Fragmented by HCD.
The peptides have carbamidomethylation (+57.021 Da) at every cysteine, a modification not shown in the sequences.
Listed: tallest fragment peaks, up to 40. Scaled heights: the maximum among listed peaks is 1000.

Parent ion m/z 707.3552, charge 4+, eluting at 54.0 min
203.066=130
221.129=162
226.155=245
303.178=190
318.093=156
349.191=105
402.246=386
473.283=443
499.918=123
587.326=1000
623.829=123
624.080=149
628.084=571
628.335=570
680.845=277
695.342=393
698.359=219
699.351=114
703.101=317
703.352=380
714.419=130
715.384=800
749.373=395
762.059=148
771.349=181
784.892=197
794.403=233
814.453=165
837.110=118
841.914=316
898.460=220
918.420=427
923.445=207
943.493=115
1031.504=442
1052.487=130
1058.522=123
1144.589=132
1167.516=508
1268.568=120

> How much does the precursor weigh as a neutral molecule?
Using (m/z − 1.00728) × 4, the mass is 2825.392 Da.

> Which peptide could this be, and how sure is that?
- SDDPKVEFLLNAHSSKDEVQNAVQR (99%)

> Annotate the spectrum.
  587.326 y5
  715.384 y6
  628.084 y22 4+
  628.335 y22 4+ 13C
  473.283 y4
  1031.504 b9
  918.420 b8
  749.373 y13 2+
  402.246 y3
  703.352 precursor-NH3 4+ 13C
  703.101 precursor-NH3 4+
  841.914 y15 2+
  680.845 y12 2+
  226.155 int PK
  898.460 y16 2+
  698.359 y6-NH3
  784.892 y14 2+
  303.178 y2
  771.349 b7
  814.453 y7
  318.093 b3
  762.059 y20 3+
  1144.589 b10
  203.066 b2
  714.419 int PKVEFL
  499.918 y13 3+
  1058.522 y9
  837.110 y22 3+
  943.493 y8